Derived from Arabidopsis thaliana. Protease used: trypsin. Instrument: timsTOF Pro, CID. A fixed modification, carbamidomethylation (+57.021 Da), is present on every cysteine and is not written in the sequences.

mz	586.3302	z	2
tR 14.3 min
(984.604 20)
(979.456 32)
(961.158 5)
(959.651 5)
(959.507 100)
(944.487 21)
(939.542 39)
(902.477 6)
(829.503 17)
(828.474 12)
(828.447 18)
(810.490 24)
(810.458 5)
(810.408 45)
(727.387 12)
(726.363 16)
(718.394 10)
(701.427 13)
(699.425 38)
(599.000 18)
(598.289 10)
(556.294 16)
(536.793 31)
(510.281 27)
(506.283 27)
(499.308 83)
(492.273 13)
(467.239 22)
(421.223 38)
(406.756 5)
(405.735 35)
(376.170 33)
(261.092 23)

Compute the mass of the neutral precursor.
Neutral mass: 1170.646 Da; formula: (m/z − 1.00728) × 2.

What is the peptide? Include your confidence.
1. VLMESIHKSK (confidence 99%)

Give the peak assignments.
[(499.308, "y4+"), (699.425, "y6+"), (828.447, "y7+"), (959.507, "y8+"), (536.793, "y9++"), (810.408, "b7+"), (810.458, "y7-H2O+"), (405.735, "y7-H2O++"), (261.092, "internal-ME")]

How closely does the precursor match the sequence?
The mass error is +2.4 ppm, as the calculated m/z is 586.3288.

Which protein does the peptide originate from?
Large ribosomal subunit protein eL19x (RPL19A, Q9SRX2), residues 137 to 146; number of other genes with the same peptide: 3.

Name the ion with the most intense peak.
The peak at m/z 959.507 comes from y8+, that is, the last 8 residues (MESIHKSK), charge 1+.